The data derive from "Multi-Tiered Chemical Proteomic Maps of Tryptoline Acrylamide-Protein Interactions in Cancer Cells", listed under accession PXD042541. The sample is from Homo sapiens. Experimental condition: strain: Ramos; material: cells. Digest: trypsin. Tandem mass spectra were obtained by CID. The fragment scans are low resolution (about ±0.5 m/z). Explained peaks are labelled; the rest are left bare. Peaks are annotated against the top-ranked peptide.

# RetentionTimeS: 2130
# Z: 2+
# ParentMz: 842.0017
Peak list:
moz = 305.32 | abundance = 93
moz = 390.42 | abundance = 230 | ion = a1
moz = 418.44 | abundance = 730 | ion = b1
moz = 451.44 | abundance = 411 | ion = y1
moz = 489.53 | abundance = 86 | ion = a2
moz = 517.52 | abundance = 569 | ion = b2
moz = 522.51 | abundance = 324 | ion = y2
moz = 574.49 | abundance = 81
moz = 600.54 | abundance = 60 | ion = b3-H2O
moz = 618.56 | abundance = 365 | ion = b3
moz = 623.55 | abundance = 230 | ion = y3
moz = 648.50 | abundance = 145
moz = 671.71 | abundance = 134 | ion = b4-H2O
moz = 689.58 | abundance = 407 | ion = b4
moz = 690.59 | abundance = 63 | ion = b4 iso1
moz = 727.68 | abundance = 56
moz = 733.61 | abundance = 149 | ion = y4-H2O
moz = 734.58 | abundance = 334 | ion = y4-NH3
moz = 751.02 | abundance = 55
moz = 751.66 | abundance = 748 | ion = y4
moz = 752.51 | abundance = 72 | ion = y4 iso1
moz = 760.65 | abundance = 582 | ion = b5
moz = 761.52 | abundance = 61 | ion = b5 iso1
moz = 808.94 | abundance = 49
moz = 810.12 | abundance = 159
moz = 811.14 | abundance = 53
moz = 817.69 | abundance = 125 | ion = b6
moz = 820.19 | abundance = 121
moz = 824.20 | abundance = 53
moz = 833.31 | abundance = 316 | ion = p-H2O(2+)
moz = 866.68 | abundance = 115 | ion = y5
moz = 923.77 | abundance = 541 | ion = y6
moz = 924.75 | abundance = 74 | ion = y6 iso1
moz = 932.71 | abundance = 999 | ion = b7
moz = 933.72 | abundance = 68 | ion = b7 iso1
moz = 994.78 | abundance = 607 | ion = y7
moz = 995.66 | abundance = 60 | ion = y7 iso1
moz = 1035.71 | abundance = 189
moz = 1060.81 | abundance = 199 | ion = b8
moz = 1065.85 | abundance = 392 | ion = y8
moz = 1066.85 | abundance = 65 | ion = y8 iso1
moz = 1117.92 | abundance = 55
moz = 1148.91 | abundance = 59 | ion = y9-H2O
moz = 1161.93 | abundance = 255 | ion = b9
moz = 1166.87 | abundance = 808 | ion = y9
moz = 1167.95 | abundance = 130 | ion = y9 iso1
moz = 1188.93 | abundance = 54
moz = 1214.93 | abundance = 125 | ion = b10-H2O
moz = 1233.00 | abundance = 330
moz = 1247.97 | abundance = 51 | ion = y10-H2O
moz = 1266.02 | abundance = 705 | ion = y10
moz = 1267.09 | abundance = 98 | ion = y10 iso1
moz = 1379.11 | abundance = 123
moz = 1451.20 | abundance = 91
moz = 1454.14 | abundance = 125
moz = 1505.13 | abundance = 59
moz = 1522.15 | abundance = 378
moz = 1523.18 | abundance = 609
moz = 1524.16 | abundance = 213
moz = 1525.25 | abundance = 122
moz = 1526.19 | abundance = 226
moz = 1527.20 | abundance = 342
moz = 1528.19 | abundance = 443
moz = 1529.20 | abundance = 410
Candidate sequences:
- [TMTpro]-LVTAAGDQTAK[TMTpro] (high, 99%)
Modified residues: a TMTpro tag on the N-terminus and a TMTpro tag on K11; Calculated monoisotopic mass: 1681.9860 Da; Precursor error: +1.7 ppm; Explained intensity: 71%; Bonds covered: 10 of 10; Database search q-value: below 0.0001; Protein: Denticleless protein homolog (DTL, Q9NZJ0); Organism: Homo sapiens